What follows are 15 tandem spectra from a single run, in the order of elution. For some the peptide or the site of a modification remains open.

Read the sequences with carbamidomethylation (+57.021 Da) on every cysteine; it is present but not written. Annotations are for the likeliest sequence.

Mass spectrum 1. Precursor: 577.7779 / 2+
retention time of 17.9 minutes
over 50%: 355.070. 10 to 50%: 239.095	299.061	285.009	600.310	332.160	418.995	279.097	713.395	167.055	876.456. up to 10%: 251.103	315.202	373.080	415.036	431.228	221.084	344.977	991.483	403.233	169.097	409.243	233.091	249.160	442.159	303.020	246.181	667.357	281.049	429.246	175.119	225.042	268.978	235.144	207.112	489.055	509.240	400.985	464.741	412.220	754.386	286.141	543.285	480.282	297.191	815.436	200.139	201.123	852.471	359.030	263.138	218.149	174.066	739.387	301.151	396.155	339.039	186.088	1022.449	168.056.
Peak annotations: 218.15 is y2 +AK; 315.20 is y3 +P; 429.25 is y4 +N; 543.29 is y5 +N; 600.31 is y6 +G; 713.40 is y7 +I; 876.46 is y8 +Y; 991.48 is y9 +D; 279.10 is b2 +YD; 442.16 is b3 +Y; 200.14 is y2-H2O; 201.12 is y2-NH3; 297.19 is y3-H2O; 412.22 is y4-NH3; 251.10 is a2
Best match: YDYIGNNPAK
Probability correct: 99%
Also possible: none found
Precursor mass error: +0.7 ppm
Intensity explained: 23%
Bond coverage: 8 of 9
Specificity: one end was not made by the enzyme

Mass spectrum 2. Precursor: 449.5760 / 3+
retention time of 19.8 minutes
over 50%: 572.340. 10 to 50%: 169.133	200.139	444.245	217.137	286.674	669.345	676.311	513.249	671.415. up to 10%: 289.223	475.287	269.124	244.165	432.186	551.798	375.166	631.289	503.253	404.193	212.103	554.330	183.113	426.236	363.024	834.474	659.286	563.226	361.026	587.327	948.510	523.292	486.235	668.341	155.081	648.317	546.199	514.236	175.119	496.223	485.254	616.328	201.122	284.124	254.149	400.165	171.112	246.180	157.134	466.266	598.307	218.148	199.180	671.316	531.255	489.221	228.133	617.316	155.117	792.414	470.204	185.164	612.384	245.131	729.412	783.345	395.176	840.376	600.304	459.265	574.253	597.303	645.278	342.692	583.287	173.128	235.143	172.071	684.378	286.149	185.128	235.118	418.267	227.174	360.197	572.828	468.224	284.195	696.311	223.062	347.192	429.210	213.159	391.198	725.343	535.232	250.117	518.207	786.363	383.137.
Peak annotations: 289.22 is y2 +K(me)K; 418.27 is y3 +E; 475.29 is y4 +G; 572.34 is y5 +P; 286.67 is y5²⁺; 671.42 is y6 +V; 834.47 is y7 +Y; 948.51 is y8 +N; 523.29 is y9²⁺ +P; 551.80 is y10²⁺ +G; 617.32 is y11²⁺ +M; 245.13 is b2 +IM; 513.25 is b5 +GPN; 676.31 is b6 +Y; 201.12 is y3-NH3²⁺; 554.33 is y5-H2O; 496.22 is b5-NH3; 659.29 is b6-NH3; 217.14 is a2; 485.25 is a5; 648.32 is a6; 155.08 is int(GP); 212.10 is int(PN); 254.15 is int(VPG); 269.12 is int(GPN); 284.12 is int(PGE); 375.17 is int(PNY); 400.17 is int(MGPN); 426.24 is int(PGEK(me)); 432.19 is int(GPNY)
Best match: IMGPNYVPGEK(me)K
Probability correct: 75%
Also possible: IMGPNYVPGEKK(me) 5%
The fragments leave the site open.

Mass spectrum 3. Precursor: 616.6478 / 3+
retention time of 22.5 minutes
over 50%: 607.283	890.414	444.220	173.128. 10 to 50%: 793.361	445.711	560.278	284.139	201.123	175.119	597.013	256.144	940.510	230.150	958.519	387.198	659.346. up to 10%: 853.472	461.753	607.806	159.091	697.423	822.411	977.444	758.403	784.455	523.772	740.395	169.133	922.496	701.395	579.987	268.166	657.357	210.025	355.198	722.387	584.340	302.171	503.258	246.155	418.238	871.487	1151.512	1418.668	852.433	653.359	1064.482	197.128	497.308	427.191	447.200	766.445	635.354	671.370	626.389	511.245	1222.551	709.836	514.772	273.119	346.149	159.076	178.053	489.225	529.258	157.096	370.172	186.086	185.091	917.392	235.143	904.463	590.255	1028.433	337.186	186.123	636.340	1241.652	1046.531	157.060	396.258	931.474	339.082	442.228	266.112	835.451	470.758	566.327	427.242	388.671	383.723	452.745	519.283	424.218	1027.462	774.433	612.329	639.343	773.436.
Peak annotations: 175.12 is y1 +R; 387.20 is y3 +PD; 444.22 is y4 +G; 607.28 is y5 +Y; 793.36 is y6 +W; 890.41 is y7 +P; 445.71 is y7²⁺; 977.44 is y8 +S; 489.23 is y8²⁺; 1064.48 is y9 +S; 1151.51 is y10 +S; 1222.55 is y11 +A; 1418.67 is y13 +PV; 709.84 is y13²⁺; 201.12 is b2 +TV; 302.17 is b3 +T; 626.39 is b6 +KPV; 697.42 is b7 +A; 784.46 is b8 +S; 871.49 is b9 +S; 958.52 is b10 +S; 1241.65 is b12 +PW; 273.12 is y2-NH3; 370.17 is y3-NH3; 427.19 is y4-NH3; 590.26 is y5-NH3; 388.67 is y6-NH3²⁺; 766.45 is b8-H2O; 383.72 is b8-H2O²⁺; 853.47 is b9-H2O; 427.24 is b9-H2O²⁺; 940.51 is b10-H2O; 470.76 is b10-H2O²⁺; 519.28 is b11-H2O²⁺; 612.33 is b12-H2O²⁺; 173.13 is a2; 157.10 is int(SP-CO); 159.08 is int(AS); 169.13 is int(PV-CO); 185.09 is int(SP); 197.13 is int(PV); 230.15 is int(TK); 256.14 is int(PW-CO); 268.17 is int(PVA); 284.14 is int(PW); 355.20 is int(PVAS); 396.26 is int(KPVA); 442.23 is int(PVASS); 447.20 is int(PWY); 529.26 is int(PVASSS); 159.09 is imm(W)
Best match: TVTKPVASSSPWYGPDR
Probability correct: 75%
Also possible: none found

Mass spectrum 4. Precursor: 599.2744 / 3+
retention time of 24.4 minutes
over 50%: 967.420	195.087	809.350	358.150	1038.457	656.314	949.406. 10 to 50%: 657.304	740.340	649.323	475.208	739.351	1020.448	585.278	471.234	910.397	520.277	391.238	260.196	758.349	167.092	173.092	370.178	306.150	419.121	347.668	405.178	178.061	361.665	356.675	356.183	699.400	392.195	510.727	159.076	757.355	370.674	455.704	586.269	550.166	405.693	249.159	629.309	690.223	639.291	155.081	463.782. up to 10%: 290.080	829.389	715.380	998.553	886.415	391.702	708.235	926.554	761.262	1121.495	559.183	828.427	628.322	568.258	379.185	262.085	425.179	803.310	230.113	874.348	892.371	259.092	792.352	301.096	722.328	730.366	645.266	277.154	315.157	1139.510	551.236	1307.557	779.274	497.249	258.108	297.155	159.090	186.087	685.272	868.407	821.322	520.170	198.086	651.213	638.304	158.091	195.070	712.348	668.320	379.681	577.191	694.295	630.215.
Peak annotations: 260.20 is y2 +IK; 391.24 is y3 +M; 520.28 is y4 +E; 649.32 is y5 +E; 809.35 is y6 +C; 405.18 is y6²⁺; 910.40 is y7 +T; 455.70 is y7²⁺; 967.42 is y8 +G; 1038.46 is y9 +A; 1139.51 is y10 +T; 195.09 is b2 +GH; 358.15 is b3 +Y; 471.23 is b4 +L; 585.28 is b5 +N; 656.31 is b6 +A; 757.36 is b7 +T; 379.19 is b7²⁺; 949.41 is y8-H2O; 475.21 is y8-H2O²⁺; 1020.45 is y9-H2O; 510.73 is y9-H2O²⁺; 1121.50 is y10-H2O; 1307.56 is y12-NH3; 792.35 is y14-NH3²⁺; 638.30 is b6-H2O; 639.29 is b6-NH3; 739.35 is b7-H2O; 740.34 is b7-NH3; 370.18 is b7-H2O²⁺; 370.67 is b7-NH3²⁺; 405.69 is b8-H2O²⁺; 167.09 is a2; 628.32 is a6; 155.08 is int(AT-H2O); 158.09 is int(NA-CO); 159.08 is int(GT); 173.09 is int(AT); 186.09 is int(NA); 230.11 is int(TAG); 249.16 is int(YL-CO); 259.09 is int(EE); 262.09 is int(TC); 277.15 is int(YL); 290.08 is int(CE); 419.12 is int(CEE); 520.17 is int(TCEE); 550.17 is int(CEEM)
Best match: GHYLNATAGTCEEMIK via the M+1 peak
Probability correct: 85%
Also possible: none found
Intensity explained: 70%
Bond coverage: 13 of 15

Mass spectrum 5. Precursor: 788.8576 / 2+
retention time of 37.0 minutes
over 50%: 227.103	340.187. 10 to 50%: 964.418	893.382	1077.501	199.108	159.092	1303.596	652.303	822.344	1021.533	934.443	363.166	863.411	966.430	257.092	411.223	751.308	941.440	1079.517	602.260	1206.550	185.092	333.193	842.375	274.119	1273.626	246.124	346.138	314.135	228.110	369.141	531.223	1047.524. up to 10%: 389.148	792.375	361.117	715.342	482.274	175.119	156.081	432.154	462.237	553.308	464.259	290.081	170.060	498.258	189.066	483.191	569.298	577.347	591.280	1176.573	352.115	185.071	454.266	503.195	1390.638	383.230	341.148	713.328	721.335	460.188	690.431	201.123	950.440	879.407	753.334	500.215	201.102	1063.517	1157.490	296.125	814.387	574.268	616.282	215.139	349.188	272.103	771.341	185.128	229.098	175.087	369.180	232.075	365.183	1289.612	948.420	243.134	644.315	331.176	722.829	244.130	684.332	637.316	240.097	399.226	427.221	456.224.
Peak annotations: 333.19 is y2 +WK; 462.24 is y3 +E; 591.28 is y4 +E; 751.31 is y5 +C; 822.34 is y6 +A; 893.38 is y7 +A; 964.42 is y8 +A; 1077.50 is y9 +L; 1206.55 is y10 +E; 1303.60 is y11 +P; 652.30 is y11²⁺; 1390.64 is y12 +S; 274.12 is b2 +WS; 500.22 is b4 +PE; 684.33 is b6 +LA; 246.12 is a2; 296.13 is int(SPE-H2O); 314.14 is int(SPE); 340.19 is int(PEL); 361.12 is int(ACE); 411.22 is int(PELA); 427.22 is int(SPEL); 432.15 is int(AACE); 159.09 is imm(W)
Best match: WSPELAAACEEWK
Probability correct: 75%
Also possible: none found

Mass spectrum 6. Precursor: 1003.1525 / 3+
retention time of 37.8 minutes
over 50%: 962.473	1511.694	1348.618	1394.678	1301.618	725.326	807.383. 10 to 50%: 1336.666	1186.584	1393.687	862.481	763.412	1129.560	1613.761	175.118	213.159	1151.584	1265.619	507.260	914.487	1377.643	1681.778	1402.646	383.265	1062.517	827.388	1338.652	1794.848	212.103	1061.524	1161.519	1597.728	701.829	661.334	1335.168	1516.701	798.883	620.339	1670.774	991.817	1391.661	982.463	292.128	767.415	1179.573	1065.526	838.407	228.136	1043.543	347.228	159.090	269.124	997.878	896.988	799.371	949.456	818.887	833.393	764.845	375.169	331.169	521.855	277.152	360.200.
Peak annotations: 347.23 is y3 +TVK; 507.26 is y4 +C; 620.34 is y5 +I; 767.42 is y6 +F; 914.49 is y7 +F; 1129.56 is y9 +SQ; 1186.58 is y10 +G; 1301.62 is y11 +N(deam); 1402.65 is y12 +T; 701.83 is y12²⁺; 1516.70 is y13 +N; 1613.76 is y14 +P; 807.38 is y14²⁺; 1670.77 is y15 +G; 763.41 is b8; 862.48 is b9 +V; 1151.58 is b12 +SMA; 1265.62 is b13 +N; 1336.67 is b14 +A; 1393.69 is b15 +G; 798.88 is y14-NH3²⁺; 827.39 is y15-NH3²⁺; 212.10 is int(GPG); 269.12 is int(GPN); 375.17 is int(ICT)
Best match: LTHTGPGVVSMANAGPNTN(deam)GSQFFICTVK via the M+1 peak
Probability correct: 90%
Also possible: none found
Intensity explained: 43%
Bond coverage: 16 of 28

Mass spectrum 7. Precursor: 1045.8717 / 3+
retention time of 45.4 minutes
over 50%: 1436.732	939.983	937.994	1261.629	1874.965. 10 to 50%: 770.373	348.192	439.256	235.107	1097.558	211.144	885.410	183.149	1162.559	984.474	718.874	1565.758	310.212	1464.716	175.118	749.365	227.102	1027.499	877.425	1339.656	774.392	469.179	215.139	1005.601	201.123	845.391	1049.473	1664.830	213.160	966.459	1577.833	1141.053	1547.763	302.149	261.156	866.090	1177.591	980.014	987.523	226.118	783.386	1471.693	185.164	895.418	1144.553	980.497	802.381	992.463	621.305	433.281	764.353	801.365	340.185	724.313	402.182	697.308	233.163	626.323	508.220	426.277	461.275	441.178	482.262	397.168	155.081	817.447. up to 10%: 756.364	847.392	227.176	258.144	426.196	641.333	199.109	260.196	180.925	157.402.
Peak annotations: 261.16 is y2 +NK; 626.32 is y5 +HDI; 770.37 is y7 +GS; 885.41 is y8 +D; 984.47 is y9 +V; 1097.56 is y10 +L; 1436.73 is y13 +PEI; 718.87 is y13²⁺; 1565.76 is y14 +E; 783.39 is y14²⁺; 1664.83 is y15 +V; 1874.97 is y17 +PI; 937.99 is y17²⁺; 987.52 is y18²⁺ +V; 235.11 is b2 +YA; 348.19 is b3 +I; 461.28 is b4 +I; 621.31 is b5 +C; 749.37 is b6 +Q; 877.43 is b7 +Q; 992.46 is b8 +N(deam); 1049.47 is b9 +G; 1162.56 is b10 +L; 1261.63 is b11 +V; 966.46 is y9-H2O; 1547.76 is y14-H2O; 774.39 is y14-H2O²⁺; 1144.55 is b10-H2O; 433.28 is a4; 183.15 is int(PI-CO); 185.16 is int(LV-CO); 199.11 is int(EP-CO); 211.14 is int(PI); 213.16 is int(LV); 227.10 is int(EP); 227.18 is int(II); 310.21 is int(LVP); 340.19 is int(PEI); 402.18 is int(ICQ); 439.26 is int(PIVE)
Best match: YAIICQQN(deam)GLVPIVEPEILVDGSHDINK
Probability correct: 95%
Also possible: none found
Precursor mass error: -0.8 ppm
Intensity explained: 63%
Bond coverage: 19 of 27

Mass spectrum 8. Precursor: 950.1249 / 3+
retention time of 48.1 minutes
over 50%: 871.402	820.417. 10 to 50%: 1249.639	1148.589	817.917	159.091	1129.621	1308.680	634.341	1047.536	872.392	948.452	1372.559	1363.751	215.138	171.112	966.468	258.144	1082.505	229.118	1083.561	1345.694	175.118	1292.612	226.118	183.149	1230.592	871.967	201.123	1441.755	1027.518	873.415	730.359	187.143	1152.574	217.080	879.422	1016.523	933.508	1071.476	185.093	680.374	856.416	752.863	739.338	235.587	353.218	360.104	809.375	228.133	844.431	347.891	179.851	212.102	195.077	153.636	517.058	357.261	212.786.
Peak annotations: 634.34 is y6; 820.42 is y7 +W; 933.51 is y8 +L; 1047.54 is y9 +N; 1148.59 is y10 +T; 1249.64 is y11 +T; 871.40 is b7; 1372.56 is b11; 1345.69 is y12-NH3; 159.09 is imm(W)
Best match: DVYAHWVPEDCIITTNLWSAELSK via the M+1 peak
Probability correct: 90%
Also possible: none found
Intensity explained: 30%
Bond coverage: 8 of 23

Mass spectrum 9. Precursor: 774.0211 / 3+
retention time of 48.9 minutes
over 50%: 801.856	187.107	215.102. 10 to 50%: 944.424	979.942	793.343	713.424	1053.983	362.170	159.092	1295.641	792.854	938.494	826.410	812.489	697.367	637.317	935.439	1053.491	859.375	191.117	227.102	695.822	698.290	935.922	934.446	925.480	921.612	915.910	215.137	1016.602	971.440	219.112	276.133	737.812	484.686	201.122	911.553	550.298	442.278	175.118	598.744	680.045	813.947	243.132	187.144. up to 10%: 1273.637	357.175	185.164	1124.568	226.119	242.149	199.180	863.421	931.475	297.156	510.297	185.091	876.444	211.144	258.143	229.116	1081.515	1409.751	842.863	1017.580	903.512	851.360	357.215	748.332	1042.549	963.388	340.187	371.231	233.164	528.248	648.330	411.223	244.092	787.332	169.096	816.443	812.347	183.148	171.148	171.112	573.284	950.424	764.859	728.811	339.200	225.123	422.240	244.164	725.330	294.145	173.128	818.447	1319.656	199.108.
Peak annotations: 422.24 is y3 +FQK; 550.30 is y5 +GA; 697.37 is y6 +F; 826.41 is y7 +E; 925.48 is y8 +V; 1124.57 is y10 +AQ; 695.82 is y12²⁺ +LD(ca); 801.86 is y14²⁺ +PD; 859.38 is y15²⁺ +D; 915.91 is y16²⁺ +I; 944.42 is y17²⁺ +G; 979.94 is y18²⁺ +A; 1053.49 is y19²⁺ +F; 215.10 is b2 +DV; 362.17 is b3 +F; 258.14 is y2-NH3; 792.85 is y14-H2O²⁺; 793.34 is y14-NH3²⁺; 935.92 is y17-NH3²⁺; 971.44 is y18-NH3²⁺; 187.11 is a2; 171.11 is int(GI); 191.12 is int(FA-CO); 201.12 is int(ID-CO); 219.11 is int(FA); 229.12 is int(ID); 242.15 is int(AGI); 276.13 is int(FQ); 357.18 is int(QVE)
Best match: DVFAGIDPDLDAQVEFGAFQK with a calcium ion in place of two protons (+37.947 Da) (unlocalised)
Probability correct: 90%
Also possible: none found

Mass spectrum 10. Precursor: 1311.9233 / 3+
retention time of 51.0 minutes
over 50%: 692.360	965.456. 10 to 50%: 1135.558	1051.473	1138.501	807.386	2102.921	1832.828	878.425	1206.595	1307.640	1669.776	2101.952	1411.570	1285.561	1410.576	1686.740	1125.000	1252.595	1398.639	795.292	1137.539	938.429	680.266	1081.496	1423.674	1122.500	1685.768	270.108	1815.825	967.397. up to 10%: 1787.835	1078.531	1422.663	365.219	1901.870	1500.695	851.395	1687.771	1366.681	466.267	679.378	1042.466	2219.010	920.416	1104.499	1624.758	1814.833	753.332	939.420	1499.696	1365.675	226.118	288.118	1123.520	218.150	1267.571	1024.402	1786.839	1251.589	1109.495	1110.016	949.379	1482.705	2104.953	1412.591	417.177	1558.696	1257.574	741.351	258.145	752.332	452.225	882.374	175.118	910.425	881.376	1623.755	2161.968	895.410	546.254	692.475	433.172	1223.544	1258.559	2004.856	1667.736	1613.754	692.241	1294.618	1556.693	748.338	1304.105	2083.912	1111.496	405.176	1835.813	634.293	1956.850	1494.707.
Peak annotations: 218.15 is y2 +AK; 365.22 is y3 +F; 466.27 is y4 +T; 692.36 is y6 +PE; 807.39 is y7 +D; 878.43 is y8 +A; 965.46 is y9 +S; 1078.53 is y10 +L; 1135.56 is y11 +G; 1206.60 is y12 +A; 1307.64 is y13 +T; 1422.66 is y14 +D; 1669.78 is y16 +GW(kyn); 2004.86 is y19 +GDY; 1051.47 is y20²⁺ +P; 1125.00 is y21²⁺ +F; 851.40 is b8; 938.43 is b9 +S; 1122.50 is b11 +PS; 1285.56 is b12 +Y; 1398.64 is b13 +L; 1499.70 is b14 +T; 1685.77 is b16 +GE; 1832.83 is b17 +F; 2101.95 is b20 +PGD; 1815.83 is y17-NH3; 1042.47 is y20-H2O²⁺; 920.42 is b9-H2O; 1104.50 is b11-H2O; 1267.57 is b12-H2O; 1667.74 is b16-H2O; 1814.83 is b17-H2O; 2083.91 is b20-H2O; 910.43 is a9; 1257.57 is a12; 258.15 is int(GLS); 270.11 is int(PGD); 288.12 is int(TGE); 417.18 is int(FPGD); 433.17 is int(PGDY); 546.25 is int(PETFA); 680.27 is int(PGDYGW(kyn)); 1423.67 is y14 13C; 1500.70 is b14 13C
Best match: YLGPFSGESPSYLTGEFPGDYGW(kyn)DTAGLSADPETFAK
Probability correct: 85%
Also possible: none found
Precursor mass error: -2.6 ppm
Intensity explained: 60%
Bond coverage: 23 of 36

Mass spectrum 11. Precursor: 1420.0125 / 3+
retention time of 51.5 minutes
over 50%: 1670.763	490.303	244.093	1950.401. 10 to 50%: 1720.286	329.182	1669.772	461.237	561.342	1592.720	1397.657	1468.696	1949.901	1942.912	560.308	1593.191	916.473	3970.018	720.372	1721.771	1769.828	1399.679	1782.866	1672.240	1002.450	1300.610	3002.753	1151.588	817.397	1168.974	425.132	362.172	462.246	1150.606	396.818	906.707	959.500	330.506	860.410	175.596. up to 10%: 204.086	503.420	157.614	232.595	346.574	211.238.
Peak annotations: 490.30 is y4; 561.34 is y5 +A; 1150.61 is y10; 1397.66 is y12 +SC; 1468.70 is y13 +A; 1669.77 is y15 +SN; 1782.87 is y16 +I; 1592.72 is y28²⁺; 1670.76 is y30²⁺ +GV; 1720.29 is y31²⁺ +V; 1769.83 is y32²⁺ +V; 1950.40 is y35²⁺ +PTY; 244.09 is b3 +GAD; 916.47 is b9; 362.17 is int(PTY); 461.24 is int(PTYV); 560.31 is int(PTYVV)
Best match: GADIPTYVVGVN(deam)EQDYSHEVADIISNASCTTNCLAPFVK via the M+2 peak
Probability correct: 70%
Also possible: GADIPTYVVGVNEQ(deam)DYSHEVADIISNASCTTNCLAPFVK via the M+2 peak 20%

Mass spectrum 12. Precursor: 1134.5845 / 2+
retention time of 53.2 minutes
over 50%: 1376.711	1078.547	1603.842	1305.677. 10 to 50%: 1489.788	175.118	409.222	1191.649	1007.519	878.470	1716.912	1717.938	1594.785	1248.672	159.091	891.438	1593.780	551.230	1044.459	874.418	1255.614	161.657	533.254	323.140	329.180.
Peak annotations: 175.12 is y1 +R; 409.22 is y3 +AY; 878.47 is y7; 1007.52 is y8 +E; 1078.55 is y9 +A; 1191.65 is y10 +L; 1305.68 is y11 +N; 1376.71 is y12 +A; 1489.79 is y13 +L; 1603.84 is y14 +N; 1716.91 is y15 +L; 551.23 is b5; 891.44 is b8 +LNL; 874.42 is b8-NH3
Best match: AFSNMLNLANLAEEVQIAYR via the M+1 peak
Probability correct: 99%
Also possible: none found
Intensity explained: 75%
Bond coverage: 11 of 19

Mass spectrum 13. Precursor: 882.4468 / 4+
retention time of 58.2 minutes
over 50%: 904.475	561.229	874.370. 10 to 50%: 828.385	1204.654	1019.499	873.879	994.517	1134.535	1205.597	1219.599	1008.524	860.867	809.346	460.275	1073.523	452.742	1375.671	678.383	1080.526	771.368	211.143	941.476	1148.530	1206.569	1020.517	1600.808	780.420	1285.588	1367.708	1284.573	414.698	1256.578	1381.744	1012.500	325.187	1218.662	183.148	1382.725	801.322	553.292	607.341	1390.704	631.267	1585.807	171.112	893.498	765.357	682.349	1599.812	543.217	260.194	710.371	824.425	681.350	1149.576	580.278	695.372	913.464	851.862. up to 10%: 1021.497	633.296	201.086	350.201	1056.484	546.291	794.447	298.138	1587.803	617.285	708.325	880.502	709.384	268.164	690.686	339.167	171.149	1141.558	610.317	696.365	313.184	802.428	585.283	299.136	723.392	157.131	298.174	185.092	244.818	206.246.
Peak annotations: 260.19 is y2 +LK; 460.28 is y4 +AE; 607.34 is y5 +F; 678.38 is y6 +A; 904.48 is y8 +PE; 452.74 is y8²⁺; 1019.50 is y9 +D; 1134.54 is y10 +D; 1375.67 is y13 +GLA; 1585.81 is y15 +PL; 1073.52 is y21²⁺; 171.11 is b2 +VA; 681.35 is b8; 780.42 is b9 +V; 893.50 is b10 +I; 1008.52 is b11 +D; 1218.66 is b13 +PL; 1381.74 is b14 +Y; 268.16 is int(GPL); 298.14 is int(PEA); 299.14 is int(PGGS); 325.19 is int(GGPL); 561.23 is int(PGGSFD)
Best match: VAGGPLGEVIDPLYPGGSFDPLGLADDPEAFAELK
Probability correct: 55%
Also possible: VAGGPLGEVVDPLYPGGSFDPLGLAEDPEAFAELK 15%; VAGGPLGEVVDPLYPGGSFD(me)PLGLADDPEAFAELK 10%

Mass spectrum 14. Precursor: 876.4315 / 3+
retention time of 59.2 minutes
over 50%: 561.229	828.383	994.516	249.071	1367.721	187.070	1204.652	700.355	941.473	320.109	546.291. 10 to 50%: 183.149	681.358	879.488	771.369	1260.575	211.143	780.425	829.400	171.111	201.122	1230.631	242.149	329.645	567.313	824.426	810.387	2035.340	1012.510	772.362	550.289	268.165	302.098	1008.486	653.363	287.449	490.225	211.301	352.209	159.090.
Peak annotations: 249.07 is y2 +DD; 320.11 is y3 +A; 700.36 is y7; 1260.58 is y13; 171.11 is b2 +VA; 681.36 is b8; 780.43 is b9 +V; 879.49 is b10 +V; 994.52 is b11 +D; 1204.65 is b13 +PL; 1367.72 is b14 +Y; 302.10 is y3-H2O; 653.36 is a8; 242.15 is int(GLA); 268.17 is int(GPL); 561.23 is int(PGGSFD); 567.31 is int(PLGLAD)
Best match: VAGGPLGEVVDPLYPGGSFDPLGLADD
Probability correct: 90%
Also possible: none found
Precursor mass error: -2.9 ppm
Intensity explained: 52%
Bond coverage: 10 of 26
Specificity: one end was not made by the enzyme

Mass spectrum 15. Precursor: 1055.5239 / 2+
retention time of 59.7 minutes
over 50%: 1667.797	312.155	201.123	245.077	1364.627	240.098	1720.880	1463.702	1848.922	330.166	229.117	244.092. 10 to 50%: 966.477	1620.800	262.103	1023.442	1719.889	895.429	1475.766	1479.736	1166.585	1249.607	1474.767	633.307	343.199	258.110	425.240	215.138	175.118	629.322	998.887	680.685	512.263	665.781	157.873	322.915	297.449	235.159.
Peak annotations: 262.10 is y2 +QD; 1023.44 is y8; 1249.61 is y10 +LL; 1364.63 is y11 +D; 1463.70 is y12 +V; 1667.80 is y14 +GF; 229.12 is b2 +DI; 330.17 is b3 +T; 1620.80 is b14; 1719.89 is b15 +V; 1848.92 is b16 +E; 244.09 is y2-H2O; 245.08 is y2-NH3; 312.16 is b3-H2O; 425.24 is b4-H2O; 629.32 is b6-H2O; 201.12 is a2; 215.14 is int(IT); 240.10 is int(EQ-H2O); 258.11 is int(EQ); 1720.88 is b15 13C
Best match: DITLGFVDLLRDDFVEQD
Probability correct: 99%
Also possible: none found
Precursor mass error: +3.1 ppm
Intensity explained: 71%
Bond coverage: 10 of 17
Specificity: one end was not made by the enzyme

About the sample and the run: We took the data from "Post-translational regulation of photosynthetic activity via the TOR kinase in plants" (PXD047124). The specimen is from Nicotiana benthamiana. Conditions of this sample: material: leaf; treatment: biotin labelling; time: 2 h; extract: streptavidin enrichment of biotinylated proteins. Enzyme: trypsin. The instrument was Q Exactive, and the fragmentation method was HCD.